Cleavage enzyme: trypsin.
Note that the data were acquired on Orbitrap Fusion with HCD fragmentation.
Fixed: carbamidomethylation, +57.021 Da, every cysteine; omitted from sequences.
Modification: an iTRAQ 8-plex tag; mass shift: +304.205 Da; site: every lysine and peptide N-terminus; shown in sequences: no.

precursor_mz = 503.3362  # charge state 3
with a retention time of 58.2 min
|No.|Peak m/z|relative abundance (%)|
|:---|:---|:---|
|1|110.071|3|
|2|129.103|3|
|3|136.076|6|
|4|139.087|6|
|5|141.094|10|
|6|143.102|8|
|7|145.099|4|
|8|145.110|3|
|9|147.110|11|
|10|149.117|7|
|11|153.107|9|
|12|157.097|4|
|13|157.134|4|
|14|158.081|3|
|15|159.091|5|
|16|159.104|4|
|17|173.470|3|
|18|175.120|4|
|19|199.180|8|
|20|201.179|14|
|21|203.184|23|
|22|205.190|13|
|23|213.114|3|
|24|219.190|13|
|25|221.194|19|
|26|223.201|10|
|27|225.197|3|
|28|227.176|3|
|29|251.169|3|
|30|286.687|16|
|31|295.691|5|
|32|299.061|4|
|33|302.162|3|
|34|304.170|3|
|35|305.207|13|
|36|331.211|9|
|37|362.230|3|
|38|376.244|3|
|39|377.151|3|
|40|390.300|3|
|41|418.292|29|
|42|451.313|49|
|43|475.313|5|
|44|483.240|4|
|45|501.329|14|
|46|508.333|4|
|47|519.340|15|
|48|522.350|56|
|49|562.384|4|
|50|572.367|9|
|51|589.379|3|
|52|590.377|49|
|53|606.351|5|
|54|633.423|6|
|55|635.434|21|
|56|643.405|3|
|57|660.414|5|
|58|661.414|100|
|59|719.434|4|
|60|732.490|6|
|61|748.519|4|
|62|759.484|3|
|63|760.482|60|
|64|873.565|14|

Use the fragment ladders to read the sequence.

The precursor has m/z 503.3362 and charge 3+, which gives a neutral mass of 1506.987 Da.

Stepping through the y ions from the C-terminus, beginning from water plus a proton (19.018):
y1 451.313: +432.295 = K(+304.21)
y2 522.350: +71.037 = A
y3 635.434: +113.084 = L/I
y4 748.519: +113.085 = L/I
From the last y ion up to MH+: 759.48 = an unresolved gap

The b series goes from the N-terminus, and its starting value is a proton (1.007):
b1 418.292: +417.285 = L/I with the terminal +304.21
b2 519.340: +101.048 = T
b3 590.377: +71.037 = A
b4 661.414: +71.037 = A
b5 760.482: +99.068 = V
b6 873.565: +113.083 = L/I
Spacing between the final b ion and MH+ minus water: 616.42 = an unresolved gap

The matching sequence is LTAAVLLAK, which has a calculated mass of 1506.996 Da. The mass differences alone cannot distinguish L from I.

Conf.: 0.99
Matched peaks: 199.180 internal LL-CO, 227.176 internal LL, 390.300 a1, 418.292 b1, 451.313 y1, 501.329 b2-H2O, 519.340 b2, 522.350 y2, 562.384 a3, 572.367 b3-H2O, 590.377 b3, 633.423 a4, 635.434 y3, 643.405 b4-H2O, 661.414 b4, 732.490 a5, 748.519 y4, 760.482 b5, 873.565 b6